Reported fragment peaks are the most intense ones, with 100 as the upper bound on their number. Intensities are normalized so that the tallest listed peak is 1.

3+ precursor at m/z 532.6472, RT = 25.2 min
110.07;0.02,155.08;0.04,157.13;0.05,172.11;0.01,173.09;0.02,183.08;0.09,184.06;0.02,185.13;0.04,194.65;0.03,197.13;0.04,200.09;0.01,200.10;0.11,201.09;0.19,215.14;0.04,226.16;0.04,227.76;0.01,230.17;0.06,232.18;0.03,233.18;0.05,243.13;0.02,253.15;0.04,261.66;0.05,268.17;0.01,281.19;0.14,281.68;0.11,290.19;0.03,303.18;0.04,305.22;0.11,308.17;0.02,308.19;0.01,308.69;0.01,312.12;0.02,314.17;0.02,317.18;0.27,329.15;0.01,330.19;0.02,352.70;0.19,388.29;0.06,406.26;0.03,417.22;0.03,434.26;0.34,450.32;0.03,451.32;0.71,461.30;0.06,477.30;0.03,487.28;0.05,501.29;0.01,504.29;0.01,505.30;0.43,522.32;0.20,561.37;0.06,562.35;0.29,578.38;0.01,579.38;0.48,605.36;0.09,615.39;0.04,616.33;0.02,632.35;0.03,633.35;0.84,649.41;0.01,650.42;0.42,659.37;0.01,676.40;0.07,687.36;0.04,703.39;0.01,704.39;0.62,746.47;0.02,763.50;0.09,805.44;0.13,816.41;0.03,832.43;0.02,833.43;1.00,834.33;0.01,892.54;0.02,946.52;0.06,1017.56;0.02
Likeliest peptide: [TMTpro]-EAQAELAQK[TMTpro] (confident)
Modified residues: a TMTpro tag on the N-terminus and a TMTpro tag on K9 | Molecular formula: C57[13C]14H120N14[15N]4O22 | Bond coverage: 8 of 8 | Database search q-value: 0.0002 | Observed mass: 1594.920 Da
Peak assignments: 451.32 is y1, 226.16 is y1++, 579.38 is y2, 290.19 is y2++, 650.42 is y3, 763.50 is y4, 892.54 is y5, 434.26 is b1, 505.30 is b2, 633.35 is b3, 704.39 is b4, 833.43 is b5, 946.52 is b6, 1017.56 is b7, 561.37 is y2-H2O, 562.35 is y2-NH3, 281.68 is y2-NH3++, 746.47 is y4-NH3, 487.28 is b2-H2O, 616.33 is b3-NH3, 687.36 is b4-NH3, 816.41 is b5-NH3, 406.26 is a1, 477.30 is a2, 605.36 is a3, 676.40 is a4, 805.44 is a5, 157.13 is internal LA-CO, 172.11 is internal AQ-CO, 173.09 is internal AE-CO, 183.08 is internal AE-H2O, 185.13 is internal LA, 200.10 is internal AQ, 201.09 is internal AE, 215.14 is internal EL-CO, 243.13 is internal EL, 314.17 is internal AEL, 329.15 is internal QAE, 305.22 is whole tag

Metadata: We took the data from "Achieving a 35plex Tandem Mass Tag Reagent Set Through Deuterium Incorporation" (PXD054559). organism=Homo sapiens. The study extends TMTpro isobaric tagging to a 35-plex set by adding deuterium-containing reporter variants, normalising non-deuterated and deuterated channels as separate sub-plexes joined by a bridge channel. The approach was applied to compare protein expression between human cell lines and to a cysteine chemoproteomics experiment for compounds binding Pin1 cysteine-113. The sample: material: cells. Cleaved with trypsin. Precursors were fragmented using HCD.